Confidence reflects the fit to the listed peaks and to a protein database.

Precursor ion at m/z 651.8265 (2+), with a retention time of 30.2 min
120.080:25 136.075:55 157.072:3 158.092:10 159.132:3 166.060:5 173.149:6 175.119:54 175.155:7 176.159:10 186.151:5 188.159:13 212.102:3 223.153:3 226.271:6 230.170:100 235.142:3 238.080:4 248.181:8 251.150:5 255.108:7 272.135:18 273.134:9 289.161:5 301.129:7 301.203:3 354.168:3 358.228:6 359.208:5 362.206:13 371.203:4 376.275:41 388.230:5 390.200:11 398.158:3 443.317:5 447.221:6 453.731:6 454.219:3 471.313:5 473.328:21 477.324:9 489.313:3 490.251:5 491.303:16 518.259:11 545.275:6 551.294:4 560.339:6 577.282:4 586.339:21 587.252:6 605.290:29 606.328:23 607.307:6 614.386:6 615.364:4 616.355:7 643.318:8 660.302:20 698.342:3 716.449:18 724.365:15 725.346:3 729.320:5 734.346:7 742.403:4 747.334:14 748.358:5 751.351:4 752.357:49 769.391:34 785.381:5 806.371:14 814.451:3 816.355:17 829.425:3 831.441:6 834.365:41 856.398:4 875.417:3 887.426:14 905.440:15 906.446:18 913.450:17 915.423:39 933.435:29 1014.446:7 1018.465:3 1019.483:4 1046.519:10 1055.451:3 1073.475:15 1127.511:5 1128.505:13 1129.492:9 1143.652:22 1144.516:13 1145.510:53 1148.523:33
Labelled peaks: y1 +R (175.12), y2 +N (289.16), y3 +V (388.23), y4 +Y (551.29), y8 (913.45), b1 +[+229.1629]-C[+57.0215] (390.20), b2 +G (447.22), b3 +A (518.26), b4 +S (605.29), b5 +F (752.36), b6 +Y (915.42), y1-NH3 (158.09), y2-NH3 (272.14), y3-NH3 (371.20), b5-H2O (734.35), a1 (362.21), a5 (724.37), a6 (887.43), precursor-NH3²⁺ (643.32), immonium F (120.08), immonium Y (136.08), whole tag (230.17)
Candidate: [+229.1629]-C[+57.0215]GASFYVNR (confident, 99%)
Modified residues: a TMT 6/10/11-plex tag on the N-terminus and carbamidomethylation on C1 | Molecular formula: C54[13C]4H88N15[15N]O16S | Mass error: -0.4 ppm | Matched intensity: 39% | Bond coverage: 8 of 8 | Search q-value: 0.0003

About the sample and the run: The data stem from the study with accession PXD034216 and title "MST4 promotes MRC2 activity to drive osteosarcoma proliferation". Organism(s): Homo sapiens. The peptides result from digestion with trypsin. Tandem mass spectra were obtained on Orbitrap Fusion by means of HCD fragmentation.